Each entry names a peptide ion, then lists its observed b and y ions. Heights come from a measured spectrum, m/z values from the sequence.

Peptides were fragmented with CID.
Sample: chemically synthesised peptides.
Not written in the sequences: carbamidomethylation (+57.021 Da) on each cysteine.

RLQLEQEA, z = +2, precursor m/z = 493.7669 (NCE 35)
219.098: 8 = y2+
270.192: 6 = b2+
320.692: 2 = b5++
347.156: 19 = y3+
384.722: 12 = b6++
398.251: 13 = b3+
449.243: 100 = b7++
476.199: 65 = y4+
511.335: 16 = b4+
589.283: 10 = y5+
640.378: 34 = b5+
717.341: 8 = y6+
768.436: 31 = b6+
897.479: 3 = b7+

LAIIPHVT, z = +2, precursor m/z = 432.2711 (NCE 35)
185.128: 51 = b2+
219.134: 81 = y2+
227.126: 4 = y4++
283.668: 3 = y5++
298.213: 25 = b3+
323.208: 25 = b6++
340.211: 21 = y6++
356.193: 8 = y3+
372.742: 6 = b7++
375.729: 81 = y7++
411.297: 10 = b4+
508.349: 3 = b5+
566.330: 92 = y5+
645.408: 100 = b6+
679.414: 90 = y6+
750.451: 35 = y7+

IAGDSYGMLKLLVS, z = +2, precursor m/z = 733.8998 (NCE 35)
242.150: 2 = b3+
318.202: 3 = y3+
357.177: 9 = b4+
431.286: 6 = y4+
444.209: 4 = b5+
518.760: 2 = b10++
559.381: 32 = y5+
575.302: 47 = b11++
607.272: 19 = b6+
631.844: 78 = b12++
641.839: 10 = y12++
664.294: 10 = b7+
672.465: 58 = y6+
677.358: 12 = y13++
681.378: 100 = b13++
795.334: 44 = b8+
803.506: 9 = y7+
860.527: 38 = y8+
908.418: 66 = b9+
1023.591: 13 = y9+
1036.513: 28 = b10+
1110.623: 12 = y10+
1149.597: 44 = b11+
1225.650: 2 = y11+
1262.681: 100 = b12+
1282.671: 8 = y12+
1361.750: 1 = b13+

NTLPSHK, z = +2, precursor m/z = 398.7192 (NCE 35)
147.113: 3 = y1+
216.098: 38 = b2+
284.172: 3 = y2+
291.174: 2 = y5++
329.182: 17 = b3+
341.698: 11 = y6++
371.204: 4 = y3+
468.257: 100 = y4+
581.341: 59 = y5+
650.326: 5 = b6+
682.388: 2 = y6+

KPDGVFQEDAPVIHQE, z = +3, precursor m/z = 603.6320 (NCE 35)
207.093: 2 = y3++
226.155: 2 = b2+
249.140: 1 = b5++
263.635: 6 = y4++
276.119: 4 = y2+
313.169: 2 = y5++
322.674: 1 = b6++
341.182: 2 = b3+
361.695: 69 = y6++
386.703: 5 = b7++
397.214: 10 = y7++
398.203: 2 = b4+
413.178: 25 = y3+
451.224: 12 = b8++
454.727: 3 = y8++
497.272: 8 = b5+
508.738: 16 = b9++
519.249: 7 = y9++
526.262: 21 = y4+
544.256: 61 = b10++
583.278: 8 = y10++
592.783: 6 = b11++
625.330: 11 = y5+
642.317: 7 = b12++
644.340: 13 = b6+
656.812: 4 = y11++
698.859: 13 = b13++
706.346: 2 = y12++
722.383: 100 = y6+
734.857: 3 = y13++
767.388: 6 = b14++
772.399: 8 = b7+
792.370: 3 = y14++
793.420: 13 = y7+
831.418: 4 = b15++
840.897: 2 = y15++
901.441: 4 = b8+
908.447: 13 = y8+
1016.468: 4 = b9+
1037.490: 4 = y9+
1087.505: 19 = b10+

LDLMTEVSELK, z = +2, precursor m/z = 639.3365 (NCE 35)
229.118: 11 = b2+
260.197: 7 = y2+
342.202: 27 = b3+
389.239: 11 = y3+
468.739: 1 = y8++
473.243: 13 = b4+
476.271: 36 = y4+
525.281: 17 = y9++
574.291: 10 = b5+
575.340: 21 = y5+
703.333: 10 = b6+
704.383: 35 = y6+
802.401: 17 = b7+
805.430: 100 = y7+
889.434: 11 = b8+
936.471: 43 = y8+
1018.476: 7 = b9+
1049.555: 40 = y9+
1131.560: 10 = b10+
1164.582: 6 = y10+

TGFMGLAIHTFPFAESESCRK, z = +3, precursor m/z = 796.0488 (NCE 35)
303.214: 2 = y2+
306.145: 11 = b3+
383.679: 3 = y6++
437.185: 4 = b4+
448.201: 4 = y7++
463.245: 3 = y3+
464.739: 2 = b9++
483.719: 3 = y8++
494.207: 4 = b5+
515.263: 2 = b10++
550.277: 9 = y4+
557.253: 3 = y9++
588.797: 4 = b11++
605.780: 19 = y10++
607.291: 14 = b6+
637.324: 8 = b12++
678.328: 9 = b7+
679.319: 20 = y5+
710.858: 9 = b13++
729.838: 23 = y12++
746.376: 18 = b14++
766.351: 24 = y6+
798.367: 1 = y13++
810.898: 5 = b15++
854.909: 54 = y14++
890.428: 83 = y15++
895.394: 13 = y7+
918.935: 5 = b17++
928.471: 11 = b9+
946.970: 25 = y16++
962.451: 4 = b18++
966.431: 22 = y8+
975.481: 100 = y17++
1029.519: 9 = b10+
1041.001: 48 = y18++
1042.466: 27 = b19++
1113.499: 5 = y9+
1114.535: 11 = y19++
1120.517: 10 = b20++
1143.046: 6 = y20++
1176.587: 7 = b11+
1210.552: 18 = y10+
1357.620: 6 = y11+
1458.668: 1 = y12+
1491.745: 2 = b14+

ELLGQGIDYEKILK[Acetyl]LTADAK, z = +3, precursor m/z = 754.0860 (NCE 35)
218.150: 2 = y2+
243.134: 4 = b2+
333.177: 3 = y3+
356.218: 2 = b3+
394.729: 1 = y7++
404.214: 7 = y4+
413.239: 2 = b4+
451.271: 5 = y8++
505.262: 13 = y5+
507.813: 2 = y9++
541.298: 4 = b5+
571.861: 6 = y10++
598.320: 3 = b6+
618.346: 20 = y6+
623.819: 4 = b11++
636.382: 5 = y11++
680.361: 9 = b12++
711.404: 6 = b7+
717.914: 16 = y12++
736.903: 9 = b13++
775.427: 28 = y13++
788.451: 19 = y7+
821.956: 4 = b14++
826.430: 5 = b8+
831.969: 12 = y14++
860.480: 100 = y15++
878.498: 5 = b15++
901.535: 11 = y8+
924.509: 10 = y16++
929.022: 4 = b16++
953.020: 73 = y17++
964.541: 3 = b17++
989.494: 2 = b9+
1009.562: 49 = y18++
1014.619: 3 = y9+
1022.054: 4 = b18++
1057.573: 3 = b19++
1066.104: 3 = y19++
1118.536: 3 = b10+
1246.631: 2 = b11+
1472.800: 3 = b13+

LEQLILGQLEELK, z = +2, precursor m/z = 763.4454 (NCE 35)
243.134: 3 = b2+
260.197: 4 = y2+
371.193: 11 = b3+
389.239: 9 = y3+
484.277: 13 = b4+
518.282: 12 = y4+
597.361: 34 = b5+
631.366: 10 = y5+
642.382: 15 = y11++
706.903: 1 = y12++
710.445: 52 = b6+
816.446: 100 = y7+
895.525: 8 = b8+
929.530: 64 = y8+
1008.609: 14 = b9+
1042.614: 21 = y9+
1137.651: 15 = b10+
1155.698: 8 = y10+
1266.694: 12 = b11+
1283.757: 3 = y11+
1379.778: 11 = b12+

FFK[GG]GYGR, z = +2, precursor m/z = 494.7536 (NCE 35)
175.119: 26 = y1+
226.616: 4 = y4++
232.140: 21 = y2+
295.144: 20 = b2+
297.655: 6 = b4++
347.685: 47 = y5++
395.204: 10 = y3+
407.698: 3 = b6++
421.219: 41 = y6++
452.225: 100 = y4+
537.282: 78 = b3+
594.303: 4 = b4+
694.363: 99 = y5+
757.367: 9 = b5+
814.388: 33 = b6+
841.432: 7 = y6+

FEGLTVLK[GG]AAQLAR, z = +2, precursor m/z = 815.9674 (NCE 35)
246.156: 4 = y2+
277.118: 5 = b2+
334.140: 14 = b3+
359.240: 18 = y3+
436.259: 2 = y7++
447.224: 4 = b4+
487.299: 33 = y4+
492.801: 3 = y8++
501.785: 2 = b8++
542.335: 2 = y9++
548.271: 3 = b5+
558.336: 39 = y5+
572.822: 1 = b10++
592.859: 7 = y10++
629.373: 100 = y6+
636.851: 2 = b11++
647.340: 8 = b6+
649.401: 4 = y11++
677.912: 28 = y12++
693.393: 1 = b12++
728.912: 1 = b13++
742.433: 22 = y13++
760.424: 8 = b7+
871.511: 64 = y7+
984.595: 82 = y8+
1002.562: 30 = b8+
1073.599: 16 = b9+
1083.663: 33 = y9+
1144.636: 23 = b10+
1184.711: 41 = y10+
1272.695: 14 = b11+
1297.795: 1 = y11+
1354.817: 4 = y12+
1385.779: 10 = b12+
1456.816: 19 = b13+